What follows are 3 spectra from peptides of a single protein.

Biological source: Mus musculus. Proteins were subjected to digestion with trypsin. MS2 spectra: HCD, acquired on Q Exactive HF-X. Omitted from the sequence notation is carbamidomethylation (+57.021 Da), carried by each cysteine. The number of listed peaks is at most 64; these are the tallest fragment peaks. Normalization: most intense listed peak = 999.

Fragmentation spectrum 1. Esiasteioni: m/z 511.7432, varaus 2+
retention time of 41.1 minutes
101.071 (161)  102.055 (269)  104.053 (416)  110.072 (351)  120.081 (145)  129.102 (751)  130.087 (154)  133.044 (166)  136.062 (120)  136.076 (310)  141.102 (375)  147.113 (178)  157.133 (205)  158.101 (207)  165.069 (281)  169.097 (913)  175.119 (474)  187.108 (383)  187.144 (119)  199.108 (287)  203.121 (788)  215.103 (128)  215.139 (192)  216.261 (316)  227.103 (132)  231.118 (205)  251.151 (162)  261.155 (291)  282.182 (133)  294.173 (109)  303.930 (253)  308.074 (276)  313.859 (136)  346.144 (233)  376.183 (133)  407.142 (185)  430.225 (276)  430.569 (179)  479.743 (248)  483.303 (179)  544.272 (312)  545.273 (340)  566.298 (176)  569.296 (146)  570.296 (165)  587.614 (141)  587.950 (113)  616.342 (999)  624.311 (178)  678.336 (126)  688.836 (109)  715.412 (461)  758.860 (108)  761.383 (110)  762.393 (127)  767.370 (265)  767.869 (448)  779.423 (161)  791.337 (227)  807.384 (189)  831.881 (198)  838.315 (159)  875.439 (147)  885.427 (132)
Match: M[Oxidation]CVGEALAR
Est. probability: 99%
Fragment assignments:
101.071 (161)[n/a]  102.055 (269)[Imm-E]  104.053 (416)[Imm-M]  110.072 (351)[n/a]  120.081 (145)[n/a]  129.102 (751)[n/a]  130.087 (154)[n/a]  133.044 (166)[Imm-C(cam)]  136.062 (120)[n/a]  136.076 (310)[n/a]  141.102 (375)[n/a]  147.113 (178)[n/a]  157.133 (205)[n/a]  158.101 (207)[n/a]  165.069 (281)[n/a]  169.097 (913)[n/a]  175.119 (474)[y1]  187.108 (383)[n/a]  187.144 (119)[n/a]  199.108 (287)[n/a]  203.121 (788)[n/a]  215.103 (128)[n/a]  215.139 (192)[n/a]  216.261 (316)[n/a]  227.103 (132)[n/a]  231.118 (205)[n/a]  251.151 (162)[n/a]  261.155 (291)[n/a]  282.182 (133)[n/a]  294.173 (109)[n/a]  303.930 (253)[n/a]  308.074 (276)[b2]  313.859 (136)[n/a]  346.144 (233)[n/a]  376.183 (133)[n/a]  407.142 (185)[b3]  430.225 (276)[n/a]  430.569 (179)[n/a]  479.743 (248)[prec-CH4SO(2+)]  483.303 (179)[n/a]  544.272 (312)[n/a]  545.273 (340)[n/a]  566.298 (176)[n/a]  569.296 (146)[n/a]  570.296 (165)[n/a]  587.614 (141)[n/a]  587.950 (113)[n/a]  616.342 (999)[y6]  624.311 (178)[n/a]  678.336 (126)[n/a]  688.836 (109)[n/a]  715.412 (461)[y7]  758.860 (108)[n/a]  761.383 (110)[n/a]  762.393 (127)[n/a]  767.370 (265)[n/a]  767.869 (448)[n/a]  779.423 (161)[n/a]  791.337 (227)[n/a]  807.384 (189)[n/a]  831.881 (198)[n/a]  838.315 (159)[n/a]  875.439 (147)[y8]  885.427 (132)[n/a]

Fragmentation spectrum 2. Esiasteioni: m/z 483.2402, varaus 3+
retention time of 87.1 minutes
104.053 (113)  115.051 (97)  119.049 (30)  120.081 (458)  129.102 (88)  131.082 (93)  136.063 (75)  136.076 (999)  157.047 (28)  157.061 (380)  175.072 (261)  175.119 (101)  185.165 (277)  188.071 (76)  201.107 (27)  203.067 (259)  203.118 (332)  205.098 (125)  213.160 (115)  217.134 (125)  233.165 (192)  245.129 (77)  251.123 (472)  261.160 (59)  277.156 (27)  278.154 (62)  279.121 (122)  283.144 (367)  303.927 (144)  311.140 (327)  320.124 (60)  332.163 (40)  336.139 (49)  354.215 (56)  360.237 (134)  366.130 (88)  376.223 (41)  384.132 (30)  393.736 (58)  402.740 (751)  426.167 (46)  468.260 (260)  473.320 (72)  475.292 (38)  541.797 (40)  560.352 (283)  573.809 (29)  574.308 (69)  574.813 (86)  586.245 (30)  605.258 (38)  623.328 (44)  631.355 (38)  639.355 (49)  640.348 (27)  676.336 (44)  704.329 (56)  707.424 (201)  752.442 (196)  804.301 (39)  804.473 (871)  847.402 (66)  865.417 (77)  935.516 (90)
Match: SDYFMPFSIGKR
Est. probability: 99%
Fragment assignments:
104.053 (113)[Imm-M]  115.051 (97)[n/a]  119.049 (30)[n/a]  120.081 (458)[Imm-F]  129.102 (88)[n/a]  131.082 (93)[n/a]  136.063 (75)[n/a]  136.076 (999)[Imm-Y]  157.047 (28)[n/a]  157.061 (380)[n/a]  175.072 (261)[a2]  175.119 (101)[y1]  185.165 (277)[n/a]  188.071 (76)[n/a]  201.107 (27)[n/a]  203.067 (259)[b2]  203.118 (332)[n/a]  205.098 (125)[n/a]  213.160 (115)[n/a]  217.134 (125)[PF-CO internal]  233.165 (192)[n/a]  245.129 (77)[PF internal]  251.123 (472)[n/a]  261.160 (59)[n/a]  277.156 (27)[n/a]  278.154 (62)[n/a]  279.121 (122)[n/a]  283.144 (367)[YF-CO internal]  303.927 (144)[n/a]  311.140 (327)[YF internal]  320.124 (60)[n/a]  332.163 (40)[PFS internal]  336.139 (49)[n/a]  354.215 (56)[y6(2+)]  360.237 (134)[y3]  366.130 (88)[b3]  376.223 (41)[n/a]  384.132 (30)[n/a]  393.736 (58)[y7-H2O(2+)]  402.740 (751)[y7(2+)]  426.167 (46)[DYF internal]  468.260 (260)[y8(2+)]  473.320 (72)[y4]  475.292 (38)[n/a]  541.797 (40)[y9(2+)]  560.352 (283)[y5]  573.809 (29)[n/a]  574.308 (69)[n/a]  574.813 (86)[n/a]  586.245 (30)[n/a]  605.258 (38)[n/a]  623.328 (44)[y10(2+)]  631.355 (38)[n/a]  639.355 (49)[n/a]  640.348 (27)[n/a]  676.336 (44)[n/a]  704.329 (56)[n/a]  707.424 (201)[y6]  752.442 (196)[n/a]  804.301 (39)[n/a]  804.473 (871)[y7]  847.402 (66)[n/a]  865.417 (77)[n/a]  935.516 (90)[y8]

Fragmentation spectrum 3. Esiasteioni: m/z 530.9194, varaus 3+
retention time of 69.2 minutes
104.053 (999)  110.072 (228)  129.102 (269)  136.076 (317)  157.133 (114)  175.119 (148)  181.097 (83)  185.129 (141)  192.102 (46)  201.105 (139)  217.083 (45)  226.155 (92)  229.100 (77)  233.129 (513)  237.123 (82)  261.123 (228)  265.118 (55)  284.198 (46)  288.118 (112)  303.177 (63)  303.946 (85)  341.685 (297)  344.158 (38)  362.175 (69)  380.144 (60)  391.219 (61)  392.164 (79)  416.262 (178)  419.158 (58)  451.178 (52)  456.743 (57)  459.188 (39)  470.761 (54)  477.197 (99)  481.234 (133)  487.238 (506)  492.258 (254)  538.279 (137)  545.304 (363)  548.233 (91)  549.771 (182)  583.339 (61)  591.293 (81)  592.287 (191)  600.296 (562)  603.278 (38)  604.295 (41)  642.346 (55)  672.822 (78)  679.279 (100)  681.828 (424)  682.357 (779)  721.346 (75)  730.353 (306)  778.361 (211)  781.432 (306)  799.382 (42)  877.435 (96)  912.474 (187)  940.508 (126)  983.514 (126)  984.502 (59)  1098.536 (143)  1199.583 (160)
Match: MPYTDAMVHEIQR
Est. probability: 99%
Fragment assignments:
104.053 (999)[Imm-M]  110.072 (228)[Imm-H]  129.102 (269)[n/a]  136.076 (317)[Imm-Y]  157.133 (114)[n/a]  175.119 (148)[y1]  181.097 (83)[n/a]  185.129 (141)[n/a]  192.102 (46)[n/a]  201.105 (139)[a2]  217.083 (45)[TD internal]  226.155 (92)[n/a]  229.100 (77)[b2]  233.129 (513)[PY-CO internal]  237.123 (82)[YT-CO internal]  261.123 (228)[PY internal]  265.118 (55)[YT internal]  284.198 (46)[n/a]  288.118 (112)[TDA internal]  303.177 (63)[y2]  303.946 (85)[n/a]  341.685 (297)[y5(2+)]  344.158 (38)[n/a]  362.175 (69)[n/a]  380.144 (60)[YTD internal]  391.219 (61)[y6(2+)]  392.164 (79)[b3]  416.262 (178)[y3]  419.158 (58)[TDAM internal]  451.178 (52)[n/a]  456.743 (57)[y7(2+)]  459.188 (39)[n/a]  470.761 (54)[n/a]  477.197 (99)[PYTD internal]  481.234 (133)[n/a]  487.238 (506)[y12(3+)]  492.258 (254)[y8(2+)]  538.279 (137)[n/a]  545.304 (363)[y4]  548.233 (91)[PYTDA internal]  549.771 (182)[y9(2+)]  583.339 (61)[n/a]  591.293 (81)[y10-H2O(2+)]  592.287 (191)[n/a]  600.296 (562)[y10(2+)]  603.278 (38)[n/a]  604.295 (41)[n/a]  642.346 (55)[n/a]  672.822 (78)[y11-H2O(2+)]  679.279 (100)[b6]  681.828 (424)[y11(2+)]  682.357 (779)[y5]  721.346 (75)[y12-H2O(2+)]  730.353 (306)[y12(2+)]  778.361 (211)[n/a]  781.432 (306)[y6]  799.382 (42)[n/a]  877.435 (96)[n/a]  912.474 (187)[y7]  940.508 (126)[n/a]  983.514 (126)[y8]  984.502 (59)[n/a]  1098.536 (143)[y9]  1199.583 (160)[y10]

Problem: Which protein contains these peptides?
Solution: Cytochrome P450 2C55 (Cyp2c55, Q9D816).

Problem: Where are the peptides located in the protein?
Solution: MPYTDAMVHEIQR (345-357), SDYFMPFSIGKR (422-433), MCVGEALAR (434-442).

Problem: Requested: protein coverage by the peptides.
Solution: Coverage = 34/490 residues = 7%.